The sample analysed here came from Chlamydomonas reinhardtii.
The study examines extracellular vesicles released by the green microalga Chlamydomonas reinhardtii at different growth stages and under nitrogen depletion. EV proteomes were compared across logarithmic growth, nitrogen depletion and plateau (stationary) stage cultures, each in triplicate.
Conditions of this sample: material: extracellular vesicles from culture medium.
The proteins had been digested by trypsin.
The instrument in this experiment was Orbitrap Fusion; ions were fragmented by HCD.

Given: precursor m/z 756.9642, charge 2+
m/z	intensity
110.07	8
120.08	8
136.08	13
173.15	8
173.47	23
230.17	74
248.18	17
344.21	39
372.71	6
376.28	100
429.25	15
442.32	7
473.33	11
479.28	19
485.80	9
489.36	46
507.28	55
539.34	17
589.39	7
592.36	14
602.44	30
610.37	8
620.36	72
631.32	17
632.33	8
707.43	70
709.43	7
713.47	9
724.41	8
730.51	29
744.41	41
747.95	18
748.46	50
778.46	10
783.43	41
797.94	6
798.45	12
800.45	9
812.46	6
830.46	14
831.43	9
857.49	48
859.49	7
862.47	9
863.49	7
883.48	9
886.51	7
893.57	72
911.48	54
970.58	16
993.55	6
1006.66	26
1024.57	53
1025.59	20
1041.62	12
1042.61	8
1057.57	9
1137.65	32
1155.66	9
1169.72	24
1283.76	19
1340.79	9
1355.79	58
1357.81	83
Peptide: [TMT6plex]-NYIYQLIK[TMT6plex]
Certainty: confident
Chemical formula: C67[13C]8H119N13[15N]2O17 | Monoisotopic mass: 1511.9117 Da | Precursor mass error: +1.4 ppm | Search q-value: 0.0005
What each peak is:
376.28	y1
230.17	intact tag
893.57	y5
620.36	b3
507.28	b2
911.48	b5
1024.57	b6
748.46	prec-NH3^2
489.36	y2
783.43	b4
344.21	b1
1137.65	b7
602.44	y3
730.51	y4
1006.66	y6
1169.72	y7
479.28	a2
592.36	a3
136.08	Y immonium
713.47	y4-NH3